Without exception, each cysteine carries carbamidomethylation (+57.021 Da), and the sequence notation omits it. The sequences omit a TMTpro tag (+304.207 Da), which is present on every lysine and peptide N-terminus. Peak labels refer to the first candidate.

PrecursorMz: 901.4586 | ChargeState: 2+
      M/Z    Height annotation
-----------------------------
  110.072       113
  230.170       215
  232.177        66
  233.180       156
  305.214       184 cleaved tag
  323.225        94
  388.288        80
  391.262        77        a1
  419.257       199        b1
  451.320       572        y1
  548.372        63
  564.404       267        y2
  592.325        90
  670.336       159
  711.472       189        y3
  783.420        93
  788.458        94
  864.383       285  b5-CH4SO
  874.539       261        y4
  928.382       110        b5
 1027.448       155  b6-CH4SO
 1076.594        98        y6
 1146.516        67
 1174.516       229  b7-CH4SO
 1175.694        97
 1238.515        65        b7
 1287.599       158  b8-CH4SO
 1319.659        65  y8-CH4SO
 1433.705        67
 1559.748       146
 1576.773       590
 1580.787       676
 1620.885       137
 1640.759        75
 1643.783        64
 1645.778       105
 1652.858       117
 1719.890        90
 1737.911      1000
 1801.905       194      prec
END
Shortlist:
1. NM(ox)CSDYFLK: 0.99
PTMs: oxidation on M2 | Formula: C67[13C]14H126N14[15N]4O23S2 | Monoisotopic mass: 1800.9036 Da | Error: -0.5 ppm | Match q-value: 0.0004 | Protein match: Coiled-coil-helix-coiled-coil-helix domain-containing protein 7 (CHCHD7, A0A9F2W7H7) | Location: 34-42 | Organism: Python bivittatus | Precursor neutral mass: 1800.903 Da | Order not shown by the fragments: M2-C3, S4-D5

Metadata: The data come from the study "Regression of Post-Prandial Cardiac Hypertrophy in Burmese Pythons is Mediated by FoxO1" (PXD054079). The sample was taken from Python bivittatus. Protease used: trypsin. Acquisition was done on Q Exactive HF-X. Peaks come from MaxQuant's processed lists, in which most multiply charged fragments are given as 1+.